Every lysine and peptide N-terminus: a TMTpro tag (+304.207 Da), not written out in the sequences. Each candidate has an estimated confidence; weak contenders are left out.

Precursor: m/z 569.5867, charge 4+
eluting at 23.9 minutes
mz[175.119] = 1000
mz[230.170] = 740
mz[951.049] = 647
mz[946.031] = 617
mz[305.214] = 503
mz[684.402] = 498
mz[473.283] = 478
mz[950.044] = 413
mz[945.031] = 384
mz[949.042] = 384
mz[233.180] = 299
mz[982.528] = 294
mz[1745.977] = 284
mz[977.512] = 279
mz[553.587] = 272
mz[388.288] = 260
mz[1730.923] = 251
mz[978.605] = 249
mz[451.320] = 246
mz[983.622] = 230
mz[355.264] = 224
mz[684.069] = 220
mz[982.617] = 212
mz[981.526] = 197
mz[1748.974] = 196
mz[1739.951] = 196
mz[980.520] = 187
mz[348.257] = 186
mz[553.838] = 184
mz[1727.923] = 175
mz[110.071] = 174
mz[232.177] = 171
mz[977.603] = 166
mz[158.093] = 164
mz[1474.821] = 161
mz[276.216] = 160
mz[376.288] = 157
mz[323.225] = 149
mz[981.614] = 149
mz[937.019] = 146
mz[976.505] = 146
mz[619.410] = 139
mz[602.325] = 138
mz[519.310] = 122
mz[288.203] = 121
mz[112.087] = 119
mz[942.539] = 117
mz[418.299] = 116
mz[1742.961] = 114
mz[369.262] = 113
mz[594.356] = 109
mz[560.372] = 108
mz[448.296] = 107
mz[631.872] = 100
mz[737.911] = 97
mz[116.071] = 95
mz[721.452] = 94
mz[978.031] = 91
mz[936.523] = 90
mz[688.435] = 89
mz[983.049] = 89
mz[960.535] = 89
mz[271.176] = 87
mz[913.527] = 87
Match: KM[Oxidation]EEVKEANIR
Est. probability: 99%
Calculated monoisotopic mass: 2274.3187 Da
Cleavages seen: 6 of 10
Residues the ladder does not order: M2-E3, E4-K6, A8-N9
Annotated peaks:
175.119: y1
305.214: intact tag
473.283: y4
553.587: prec-CH4SO^4+
553.838: prec-CH4SO^4+ iso1
158.093: y1-NH3
1474.821: y10-CH4SO
602.325: y5
288.203: y2
112.087: Imm-R-NH3
369.262: b1^2+
631.872: y8^2+
271.176: y2-NH3

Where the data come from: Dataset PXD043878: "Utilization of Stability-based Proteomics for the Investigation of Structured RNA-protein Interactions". This sample is of Homo sapiens origin. Sample details: strain: LNCaP; material: nuclear lysate. Proteins were cut into peptides with trypsin. MS instrument: Orbitrap Exploris 480 | fragmentation: HCD.